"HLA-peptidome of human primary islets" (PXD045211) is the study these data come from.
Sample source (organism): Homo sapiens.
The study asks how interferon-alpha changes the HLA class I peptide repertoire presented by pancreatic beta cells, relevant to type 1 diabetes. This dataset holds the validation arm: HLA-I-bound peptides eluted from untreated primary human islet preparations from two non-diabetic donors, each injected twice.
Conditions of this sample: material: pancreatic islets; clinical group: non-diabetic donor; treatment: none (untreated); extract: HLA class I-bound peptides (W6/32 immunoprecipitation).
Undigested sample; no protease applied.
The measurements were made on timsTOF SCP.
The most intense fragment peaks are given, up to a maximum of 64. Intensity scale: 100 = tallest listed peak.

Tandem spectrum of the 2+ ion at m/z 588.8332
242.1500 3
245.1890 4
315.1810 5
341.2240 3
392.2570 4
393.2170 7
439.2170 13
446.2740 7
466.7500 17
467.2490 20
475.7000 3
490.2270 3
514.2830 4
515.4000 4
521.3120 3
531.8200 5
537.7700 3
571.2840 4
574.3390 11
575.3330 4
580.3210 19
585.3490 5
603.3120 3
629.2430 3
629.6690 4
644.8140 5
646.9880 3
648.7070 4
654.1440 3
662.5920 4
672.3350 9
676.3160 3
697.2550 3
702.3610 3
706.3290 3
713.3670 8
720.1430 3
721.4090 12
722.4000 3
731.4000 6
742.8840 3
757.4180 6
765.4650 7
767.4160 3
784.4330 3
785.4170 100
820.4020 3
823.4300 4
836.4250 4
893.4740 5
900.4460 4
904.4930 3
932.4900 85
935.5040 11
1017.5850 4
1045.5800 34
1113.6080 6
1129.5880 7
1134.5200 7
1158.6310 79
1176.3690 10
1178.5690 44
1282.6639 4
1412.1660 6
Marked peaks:
446.2740: y3
574.3390: y4
721.4090: y5
836.4250: y6
935.5040: y7
242.1500: b2
341.2240: b3
603.3120: b5
731.4000: b6
1045.5800: b8
439.2170: b4-NH3
713.3670: b6-H2O
900.4460: b7-NH3
514.2830: b8-H2O^2+
580.3210: parent-NH3^2+
490.2270: internal VDFQ
575.3330: y4 isotope
722.4000: y5 isotope
Possible peptides:
#1 QLVDFQWKL [0.95]
Mods: none; Formula: C57H85N13O14; Calculated mass: 1175.6339 Da; Error: +15.2 ppm; Backbone bonds with an ion: 6 of 8; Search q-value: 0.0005; From protein: COMM domain-containing protein 6 (COMMD6, Q7Z4G1); Position in protein: 18-26; Organism: Homo sapiens; Neutral mass: 1175.652 Da; Order not fixed by the main ion series: Q1-L2, W7-K8